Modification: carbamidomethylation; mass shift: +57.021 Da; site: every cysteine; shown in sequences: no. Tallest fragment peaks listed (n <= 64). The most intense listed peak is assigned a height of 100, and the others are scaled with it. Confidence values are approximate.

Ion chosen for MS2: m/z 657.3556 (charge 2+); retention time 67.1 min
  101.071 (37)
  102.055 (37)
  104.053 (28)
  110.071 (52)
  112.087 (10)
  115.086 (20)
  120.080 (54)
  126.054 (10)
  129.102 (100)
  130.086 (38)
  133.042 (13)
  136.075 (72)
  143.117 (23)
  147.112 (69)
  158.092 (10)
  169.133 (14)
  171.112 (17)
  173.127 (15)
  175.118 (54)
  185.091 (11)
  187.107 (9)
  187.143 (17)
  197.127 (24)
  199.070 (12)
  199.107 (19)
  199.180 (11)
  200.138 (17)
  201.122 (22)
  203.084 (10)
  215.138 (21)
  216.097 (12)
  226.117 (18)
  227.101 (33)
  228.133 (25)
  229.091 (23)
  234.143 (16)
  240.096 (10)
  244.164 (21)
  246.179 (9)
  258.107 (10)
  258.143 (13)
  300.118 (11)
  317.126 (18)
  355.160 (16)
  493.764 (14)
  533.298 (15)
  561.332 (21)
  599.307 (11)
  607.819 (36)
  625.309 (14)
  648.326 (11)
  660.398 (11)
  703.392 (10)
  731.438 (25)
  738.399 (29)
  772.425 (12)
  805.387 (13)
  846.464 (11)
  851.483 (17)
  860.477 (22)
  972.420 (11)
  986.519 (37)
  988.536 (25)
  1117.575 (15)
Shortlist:
#1 VPEQEAVSSVLR 99%
Modifications: none | Monoisotopic mass: 1312.6987 Da | Precursor error: -1.5 ppm | Bonds covered: 8 of 11 | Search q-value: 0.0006 | Protein: Polypeptide N-acetylgalactosaminyltransferase (VPS39, A0A671XHA7) | Protein positions: 441-452 | Order taken from the database: S8-L11
Fragment matches: 175.12 y1 | 561.33 y5 | 660.40 y6 | 731.44 y7 | 860.48 y8 | 988.54 y9 | 1117.58 y10 | 607.82 y11^2 | 197.13 b2 | 158.09 y1-17 | 599.31 y11-17^2 | 169.13 a2 | 101.07 Q immonium | 102.06 E immonium | 112.09 R-17 immonium

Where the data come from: Organism(s): Sparus aurata. For digestion, trypsin was used. Analysis was carried out on Q Exactive.